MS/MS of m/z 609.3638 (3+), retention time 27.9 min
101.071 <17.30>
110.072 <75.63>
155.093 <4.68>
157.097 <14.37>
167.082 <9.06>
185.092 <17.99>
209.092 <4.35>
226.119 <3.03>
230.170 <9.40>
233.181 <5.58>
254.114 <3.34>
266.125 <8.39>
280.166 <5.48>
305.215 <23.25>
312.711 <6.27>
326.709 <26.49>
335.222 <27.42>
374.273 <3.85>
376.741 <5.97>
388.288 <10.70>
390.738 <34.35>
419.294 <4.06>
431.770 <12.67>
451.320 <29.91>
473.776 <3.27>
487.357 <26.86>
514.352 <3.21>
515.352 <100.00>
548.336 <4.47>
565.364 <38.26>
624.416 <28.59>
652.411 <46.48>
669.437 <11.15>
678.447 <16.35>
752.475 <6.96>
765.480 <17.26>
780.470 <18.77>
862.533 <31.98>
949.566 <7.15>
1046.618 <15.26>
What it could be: {"(+304.21)-PLHQPSPSLNK(+304.21)": "99%"}
Elemental formula: C70[13C]14H138N18[15N]4O22
Calculated mass: 1825.0707 Da
Matched intensity: 86%
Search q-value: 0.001
Taxon: Homo sapiens
Neutral mass: 1825.070 Da
Specificity: one end was not made by the enzyme
Matched peaks:
y1 451.320
y2 565.364
y3 678.447
y4 765.480
y5 862.533
y5^2 431.770
y6 949.566
y7 1046.618
b2 515.352
b3 652.411
b3^2 326.709
b4 780.470
b4^2 390.738
y2-NH3 548.336
b6-H2O^2 473.776
a1 374.273
a2 487.357
a3 624.416
a4 752.475
PS-CO internal 157.097
PS-H2O internal 167.082
PS internal 185.092
QP internal 226.119
HQ internal 266.125
imm Q 101.071
imm H 110.072
cleaved tag 305.215

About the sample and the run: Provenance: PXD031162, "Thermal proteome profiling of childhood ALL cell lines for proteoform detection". Sample source (organism): Homo sapiens. Experimental condition: material: cells; health: childhood B cell precursor acute lymphoblastic leukemia; extract: soluble protein after heat treatment; fraction: 56. Digestion: trypsin. MS instrument: Q Exactive HF | fragmentation: HCD.